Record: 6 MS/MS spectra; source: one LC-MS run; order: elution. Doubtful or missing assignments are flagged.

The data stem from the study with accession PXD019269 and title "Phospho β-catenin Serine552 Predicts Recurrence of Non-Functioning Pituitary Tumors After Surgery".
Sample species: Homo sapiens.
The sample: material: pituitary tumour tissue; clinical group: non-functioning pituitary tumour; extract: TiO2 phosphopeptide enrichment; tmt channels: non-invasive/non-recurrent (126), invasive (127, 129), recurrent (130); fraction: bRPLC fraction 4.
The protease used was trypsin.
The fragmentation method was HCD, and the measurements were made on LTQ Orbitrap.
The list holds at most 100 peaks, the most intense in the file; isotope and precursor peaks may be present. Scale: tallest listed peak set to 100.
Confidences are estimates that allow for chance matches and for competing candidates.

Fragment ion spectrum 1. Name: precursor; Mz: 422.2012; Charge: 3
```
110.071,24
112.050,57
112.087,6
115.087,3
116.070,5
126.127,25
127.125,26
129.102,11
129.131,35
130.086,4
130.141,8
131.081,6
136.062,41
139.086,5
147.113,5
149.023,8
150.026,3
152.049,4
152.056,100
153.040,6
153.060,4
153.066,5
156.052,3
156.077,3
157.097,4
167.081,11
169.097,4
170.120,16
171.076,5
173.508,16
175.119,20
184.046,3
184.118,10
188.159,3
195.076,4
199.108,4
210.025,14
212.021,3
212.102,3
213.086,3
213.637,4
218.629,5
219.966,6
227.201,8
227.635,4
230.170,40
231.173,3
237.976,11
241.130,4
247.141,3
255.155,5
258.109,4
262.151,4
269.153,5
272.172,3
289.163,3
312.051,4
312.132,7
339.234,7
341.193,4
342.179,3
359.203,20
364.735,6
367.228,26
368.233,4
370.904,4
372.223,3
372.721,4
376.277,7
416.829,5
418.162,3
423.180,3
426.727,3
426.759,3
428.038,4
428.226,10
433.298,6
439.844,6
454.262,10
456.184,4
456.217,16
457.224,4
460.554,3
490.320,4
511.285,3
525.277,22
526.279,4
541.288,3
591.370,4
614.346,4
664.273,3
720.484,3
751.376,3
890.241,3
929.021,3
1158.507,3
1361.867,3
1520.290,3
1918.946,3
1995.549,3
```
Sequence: (tmt)-HSTSPS(ph)PSR (confidence 95%)
Peaks accounted for: cleaved tag (230.170), tag reporter (129.131), b1 (367.228), tag reporter (127.125), tag reporter (126.127), immonium H (110.071), y5-H3PO4 (525.277), y1 (175.119), y3 (359.203), b1++ (184.118), y4-H3PO4 (428.226), b2 (454.262), tag reporter (130.141), a1 (339.234), y5++ (312.132), immonium R-NH3 (112.087), b3-H2O++ (269.153), b2-H2O++ (218.629), y2 (262.151), y3-H2O (341.193), b1 iso1 (368.233), y5-H3PO4 iso1 (526.279), b2++ (227.635), cleaved tag iso1 (231.173), y3-NH3 (342.179)

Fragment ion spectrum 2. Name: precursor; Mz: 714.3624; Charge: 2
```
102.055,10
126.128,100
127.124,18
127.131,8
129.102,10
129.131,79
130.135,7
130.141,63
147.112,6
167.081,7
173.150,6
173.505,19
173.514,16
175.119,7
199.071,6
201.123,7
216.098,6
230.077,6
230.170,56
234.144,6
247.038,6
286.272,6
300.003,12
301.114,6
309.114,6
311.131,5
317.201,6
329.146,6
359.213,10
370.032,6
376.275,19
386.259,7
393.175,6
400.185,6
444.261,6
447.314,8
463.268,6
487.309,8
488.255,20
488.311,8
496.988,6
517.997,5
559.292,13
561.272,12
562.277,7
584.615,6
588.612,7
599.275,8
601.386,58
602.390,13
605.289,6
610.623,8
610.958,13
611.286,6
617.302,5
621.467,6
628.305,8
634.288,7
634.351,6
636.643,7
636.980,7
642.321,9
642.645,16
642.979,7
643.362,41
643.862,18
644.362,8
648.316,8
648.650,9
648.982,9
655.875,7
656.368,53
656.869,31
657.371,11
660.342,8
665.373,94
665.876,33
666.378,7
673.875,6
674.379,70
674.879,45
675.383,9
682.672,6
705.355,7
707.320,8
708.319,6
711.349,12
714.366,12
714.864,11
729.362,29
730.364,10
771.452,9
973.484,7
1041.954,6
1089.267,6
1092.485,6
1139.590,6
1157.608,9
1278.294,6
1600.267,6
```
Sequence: (tmt)-EEATS(ph)PGAK(tmt) (confidence 98%)
Peaks accounted for: tag reporter (126.128), prec-H3PO4++ (665.373), tag reporter (129.131), tag reporter (130.141), y4 (601.386), cleaved tag (230.170), prec-H3PO4++ iso1 (665.876), b5-H3PO4 (729.362), b2 (488.255), y1 (376.275), tag reporter (127.124), b3 (559.292), y4 iso1 (602.390), prec++ (714.366), prec++ iso1 (714.864), b5-H3PO4 iso1 (730.364), immonium E (102.055), b1 (359.213), y6-H3PO4 (771.452), y3-NH3 (487.309), y2 (447.314), tag reporter (127.131), b4 (660.342), prec-H3PO4++ iso2 (666.378), prec-H2O++ (705.355), tag reporter (130.135)

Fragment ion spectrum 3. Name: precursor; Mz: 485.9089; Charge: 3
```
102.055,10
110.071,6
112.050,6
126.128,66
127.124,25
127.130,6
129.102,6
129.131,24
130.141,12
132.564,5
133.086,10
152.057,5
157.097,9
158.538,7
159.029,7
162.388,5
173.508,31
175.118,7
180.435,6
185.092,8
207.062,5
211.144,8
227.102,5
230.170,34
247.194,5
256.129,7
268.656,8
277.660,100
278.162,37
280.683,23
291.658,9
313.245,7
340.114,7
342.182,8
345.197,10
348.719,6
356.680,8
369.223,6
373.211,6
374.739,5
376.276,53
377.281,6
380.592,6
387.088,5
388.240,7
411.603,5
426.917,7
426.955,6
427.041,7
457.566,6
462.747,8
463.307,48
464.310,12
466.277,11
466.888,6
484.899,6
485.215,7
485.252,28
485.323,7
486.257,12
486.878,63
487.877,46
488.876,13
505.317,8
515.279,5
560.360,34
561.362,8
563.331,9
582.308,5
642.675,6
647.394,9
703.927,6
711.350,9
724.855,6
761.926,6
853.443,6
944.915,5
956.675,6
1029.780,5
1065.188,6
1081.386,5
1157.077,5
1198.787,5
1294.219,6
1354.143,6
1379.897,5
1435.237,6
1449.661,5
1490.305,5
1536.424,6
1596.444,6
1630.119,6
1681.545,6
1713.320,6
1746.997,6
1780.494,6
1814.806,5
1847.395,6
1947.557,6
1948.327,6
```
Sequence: (tmt)-DAS(ph)PESPSK(tmt) (confidence 98%)
Peaks accounted for: tag reporter (126.128), y1 (376.276), y2 (463.307), y3 (560.360), cleaved tag (230.170), tag reporter (127.124), tag reporter (129.131), y3++ (280.683), tag reporter (130.141), y2 iso1 (464.310), b1 (345.197), immonium E (102.055), y4 (647.394), b5-H3PO4 (711.350), y3 iso1 (561.362), a2 (388.240), y1 iso1 (377.281), tag reporter (127.130), b4-H3PO4 (582.308)

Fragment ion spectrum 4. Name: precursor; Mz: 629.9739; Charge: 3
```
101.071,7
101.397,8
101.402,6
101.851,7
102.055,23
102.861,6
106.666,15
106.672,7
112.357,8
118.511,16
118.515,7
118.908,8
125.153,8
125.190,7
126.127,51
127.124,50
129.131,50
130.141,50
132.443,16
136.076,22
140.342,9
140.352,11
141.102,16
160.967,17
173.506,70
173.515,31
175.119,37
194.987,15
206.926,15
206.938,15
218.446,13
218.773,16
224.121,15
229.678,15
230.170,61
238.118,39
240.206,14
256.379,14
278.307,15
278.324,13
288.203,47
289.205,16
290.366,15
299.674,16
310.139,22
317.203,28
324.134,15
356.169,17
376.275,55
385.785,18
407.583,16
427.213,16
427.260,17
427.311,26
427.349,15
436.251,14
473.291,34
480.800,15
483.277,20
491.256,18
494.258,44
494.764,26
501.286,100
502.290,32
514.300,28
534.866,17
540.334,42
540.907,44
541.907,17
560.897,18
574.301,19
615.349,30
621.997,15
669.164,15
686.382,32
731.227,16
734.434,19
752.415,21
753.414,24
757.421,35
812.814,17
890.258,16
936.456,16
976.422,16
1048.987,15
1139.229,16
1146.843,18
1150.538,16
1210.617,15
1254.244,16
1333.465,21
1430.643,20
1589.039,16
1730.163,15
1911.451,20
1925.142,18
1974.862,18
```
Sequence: (tmt)-SPSPPDGS(ph)PAATPEIR (confidence 95%)
Peaks accounted for: b3 (501.286), cleaved tag (230.170), tag reporter (126.127), tag reporter (129.131), tag reporter (130.141), tag reporter (127.124), y2 (288.203), y1 (175.119), y7 (757.421), a3 (473.291), b3 iso1 (502.290), y6 (686.382), y5 (615.349), y4 (514.300), b1 (317.203), immonium E (102.055), int PPD (310.139), b3-H2O (483.277), b8-H3PO4 (936.456), y2 iso1 (289.205)

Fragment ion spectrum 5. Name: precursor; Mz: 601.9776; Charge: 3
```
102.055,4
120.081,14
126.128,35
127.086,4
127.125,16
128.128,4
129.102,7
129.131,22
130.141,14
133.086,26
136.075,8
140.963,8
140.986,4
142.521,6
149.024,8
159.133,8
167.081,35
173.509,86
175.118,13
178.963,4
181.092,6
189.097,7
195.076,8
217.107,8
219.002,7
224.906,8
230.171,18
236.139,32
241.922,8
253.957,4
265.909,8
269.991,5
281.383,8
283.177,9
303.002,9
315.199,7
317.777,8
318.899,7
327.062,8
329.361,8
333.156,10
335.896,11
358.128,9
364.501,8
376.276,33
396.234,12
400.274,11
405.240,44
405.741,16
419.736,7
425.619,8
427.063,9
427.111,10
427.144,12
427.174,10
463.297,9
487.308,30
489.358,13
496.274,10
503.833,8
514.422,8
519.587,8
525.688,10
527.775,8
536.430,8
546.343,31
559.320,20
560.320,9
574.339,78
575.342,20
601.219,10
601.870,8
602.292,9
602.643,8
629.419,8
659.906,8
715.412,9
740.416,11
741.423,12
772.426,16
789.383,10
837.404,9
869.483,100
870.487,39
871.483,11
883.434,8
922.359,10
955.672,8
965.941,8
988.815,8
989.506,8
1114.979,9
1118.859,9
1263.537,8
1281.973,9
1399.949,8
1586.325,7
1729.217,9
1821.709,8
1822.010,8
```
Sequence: (tmt)-LGSSPS(ph)PPGGVSSLPR (confidence 98%)
Peaks accounted for: y9 (869.483), b4 (574.339), y9 iso1 (870.487), tag reporter (126.128), a4 (546.343), b3 (487.308), tag reporter (129.131), b4 iso1 (575.342), y5 (559.320), cleaved tag (230.171), y8 (772.426), tag reporter (127.125), tag reporter (130.141), y1 (175.118), b2 (400.274), b6-H3PO4 (740.416), y9 iso2 (871.483), y7 (715.412), y5 iso1 (560.320), tag reporter (128.128)

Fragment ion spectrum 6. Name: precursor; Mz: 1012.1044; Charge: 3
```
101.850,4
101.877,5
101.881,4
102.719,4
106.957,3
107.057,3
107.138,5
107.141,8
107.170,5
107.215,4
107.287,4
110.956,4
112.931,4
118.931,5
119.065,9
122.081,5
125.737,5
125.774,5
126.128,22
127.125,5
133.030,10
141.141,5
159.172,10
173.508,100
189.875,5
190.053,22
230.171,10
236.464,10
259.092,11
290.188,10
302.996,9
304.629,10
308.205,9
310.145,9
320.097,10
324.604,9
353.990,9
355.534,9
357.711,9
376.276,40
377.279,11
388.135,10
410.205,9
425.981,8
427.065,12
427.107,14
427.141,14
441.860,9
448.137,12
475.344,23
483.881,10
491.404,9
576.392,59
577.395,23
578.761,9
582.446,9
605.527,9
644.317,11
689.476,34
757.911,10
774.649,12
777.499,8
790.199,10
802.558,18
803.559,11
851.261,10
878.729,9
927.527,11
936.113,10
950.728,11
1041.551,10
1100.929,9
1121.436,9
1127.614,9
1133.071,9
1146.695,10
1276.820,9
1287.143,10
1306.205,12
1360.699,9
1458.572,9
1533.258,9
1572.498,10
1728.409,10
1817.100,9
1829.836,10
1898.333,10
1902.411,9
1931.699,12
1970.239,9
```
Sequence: (ac)-M(ox)EEEGGS(ph)SGGAAGTSADGGDGGEQLLTVK(tmt) (confidence 30%); or (ac)-M(ox)EEEGGSS(ph)GGAAGTSADGGDGGEQLLTVK(tmt) (confidence 25%); or (ac)-M(ox)EEEGGSSGGAAGTS(ph)ADGGDGGEQLLTVK(tmt) (confidence 20%); or (ac)-M(ox)EEEGGSSGGAAGT(ph)SADGGDGGEQLLTVK(tmt) (confidence 10%)
Too few site-determining ions to place the modification firmly.
Peaks accounted for, assuming the first: y3 (576.392), y1 (376.276), y4 (689.476), y3 iso1 (577.395), y2 (475.344), b1 (190.053), tag reporter (126.128), y5 (802.558), b3 (448.137), y1 iso1 (377.279), y5 iso1 (803.559), int EEE (388.135), cleaved tag (230.171), tag reporter (127.125)